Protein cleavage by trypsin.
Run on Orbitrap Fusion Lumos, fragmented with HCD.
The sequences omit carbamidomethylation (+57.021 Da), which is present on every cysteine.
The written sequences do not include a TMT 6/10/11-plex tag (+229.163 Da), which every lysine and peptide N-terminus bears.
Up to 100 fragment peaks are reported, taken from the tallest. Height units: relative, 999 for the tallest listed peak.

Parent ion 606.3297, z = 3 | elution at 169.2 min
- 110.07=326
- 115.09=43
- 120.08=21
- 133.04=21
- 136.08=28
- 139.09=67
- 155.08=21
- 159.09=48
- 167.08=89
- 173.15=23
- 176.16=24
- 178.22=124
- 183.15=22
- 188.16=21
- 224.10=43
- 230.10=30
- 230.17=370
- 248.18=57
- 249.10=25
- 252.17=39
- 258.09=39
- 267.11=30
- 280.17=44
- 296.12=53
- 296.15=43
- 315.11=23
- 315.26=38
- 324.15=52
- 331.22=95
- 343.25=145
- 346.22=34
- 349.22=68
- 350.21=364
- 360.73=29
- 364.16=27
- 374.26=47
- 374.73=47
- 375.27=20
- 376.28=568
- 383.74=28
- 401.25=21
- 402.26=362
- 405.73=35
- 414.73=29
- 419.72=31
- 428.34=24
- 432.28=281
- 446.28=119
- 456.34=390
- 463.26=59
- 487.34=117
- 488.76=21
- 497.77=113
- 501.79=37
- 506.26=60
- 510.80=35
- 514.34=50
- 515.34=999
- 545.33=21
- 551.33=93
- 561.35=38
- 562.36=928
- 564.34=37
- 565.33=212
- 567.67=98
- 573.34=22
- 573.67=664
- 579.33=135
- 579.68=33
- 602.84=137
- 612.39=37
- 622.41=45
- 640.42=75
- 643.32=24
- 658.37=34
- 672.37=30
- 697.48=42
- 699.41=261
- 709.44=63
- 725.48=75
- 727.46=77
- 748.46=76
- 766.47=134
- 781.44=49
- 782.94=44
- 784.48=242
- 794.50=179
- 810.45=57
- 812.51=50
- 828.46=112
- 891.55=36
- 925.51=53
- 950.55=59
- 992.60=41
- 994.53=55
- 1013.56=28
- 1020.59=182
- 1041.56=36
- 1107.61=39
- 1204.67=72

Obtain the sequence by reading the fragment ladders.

The precursor sits at m/z 606.3297 with charge 3+, so the neutral mass is 1815.967 Da.

y ions in order from the C-terminus, measured from water plus a proton (19.018):
y1 376.28: +357.26 = K(+229.16)
y2 562.36: +186.08 = W
y3 699.41: +137.05 = H
y4 828.46: +129.05 = E
y5 925.51: +97.05 = P
End of the y ladder to MH+: 891.46 = a gap, left open

b ions read from the N-terminal end; the starting point is a proton (1.007):
b1 331.22: +330.21 = T with the terminal +229.16
b2 402.26: +71.04 = A
b3 515.34: +113.08 = L/I
b4 612.39: +97.05 = P
b5 725.48: +113.09 = L/I

b 725.48 plus y 925.51 differs from the neutral mass plus two protons by 166.99 = S(+79.97)

TALPLS(ph)PEHWK, calculated mass 1815.969 Da, is the peptide that was matched. The mass differences alone cannot distinguish L from I.

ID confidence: high
Assigned peaks: 376.28 (y(1)); 562.36 (y(2)); 699.41 (y(3)); 350.21 (y(3)++); 828.46 (y(4)); 414.73 (y(4)++); 925.51 (y(5)); 463.26 (y(5)++); 331.22 (b(1)); 402.26 (b(2)); 515.34 (b(3)); 612.39 (b(4)); 725.48 (b(5)); 545.33 (y(2)-NH3); 810.45 (y(4)-H2O); 405.73 (y(4)-H2O++); 994.53 (y(6)-H3PO4); 497.77 (y(6)-H3PO4++); 1107.61 (y(7)-H3PO4); 1204.67 (y(8)-H3PO4); 602.84 (y(8)-H3PO4++); 794.50 (b(6)-H3PO4); 891.55 (b(7)-H3PO4); 1020.59 (b(8)-H3PO4); 579.33 (b(9)-H3PO4++); 672.37 (b(10)-H3PO4++); 374.26 (a(2)); 487.34 (a(3)); 697.48 (a(5)); 573.67 (parent-H3PO4+++); 249.10 (int EH-H2O); 267.11 (int EH); 296.15 (int HW-CO); 324.15 (int HW); 364.16 (int PEH); 110.07 (immonium H); 159.09 (immonium W); 230.17 (intact tag)